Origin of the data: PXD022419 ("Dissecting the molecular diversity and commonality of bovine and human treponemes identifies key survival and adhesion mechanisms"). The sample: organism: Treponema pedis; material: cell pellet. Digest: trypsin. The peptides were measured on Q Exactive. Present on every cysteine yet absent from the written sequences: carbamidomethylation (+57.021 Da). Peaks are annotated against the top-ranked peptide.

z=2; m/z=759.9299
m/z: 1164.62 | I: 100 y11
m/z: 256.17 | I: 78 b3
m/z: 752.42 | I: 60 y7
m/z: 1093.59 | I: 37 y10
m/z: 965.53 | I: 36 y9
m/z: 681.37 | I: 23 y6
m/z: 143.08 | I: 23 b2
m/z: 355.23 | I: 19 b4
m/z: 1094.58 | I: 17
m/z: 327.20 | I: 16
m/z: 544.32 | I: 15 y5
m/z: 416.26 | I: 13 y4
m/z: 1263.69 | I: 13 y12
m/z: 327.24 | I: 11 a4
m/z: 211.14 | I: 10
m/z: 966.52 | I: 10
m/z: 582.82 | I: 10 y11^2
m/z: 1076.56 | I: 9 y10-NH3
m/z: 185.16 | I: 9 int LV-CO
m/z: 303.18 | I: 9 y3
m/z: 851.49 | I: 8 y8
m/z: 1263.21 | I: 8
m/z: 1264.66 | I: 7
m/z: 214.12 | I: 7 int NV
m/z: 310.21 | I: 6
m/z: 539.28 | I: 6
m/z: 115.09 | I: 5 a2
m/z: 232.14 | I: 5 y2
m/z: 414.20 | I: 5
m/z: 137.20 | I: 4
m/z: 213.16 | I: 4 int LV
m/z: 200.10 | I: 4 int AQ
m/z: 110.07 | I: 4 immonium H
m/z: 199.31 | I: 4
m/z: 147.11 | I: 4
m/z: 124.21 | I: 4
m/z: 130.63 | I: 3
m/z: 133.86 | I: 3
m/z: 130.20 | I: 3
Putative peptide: AALVAQNVAHQLAGR, 99%
Molecular formula: C65H111N23O19
Monoisotopic mass: 1517.8427 Da
Precursor mass error: +1.7 ppm
Intensity explained: 82%
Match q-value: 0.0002
Source protein: Small ribosomal subunit protein uS3 (rpsC, S5ZXC2)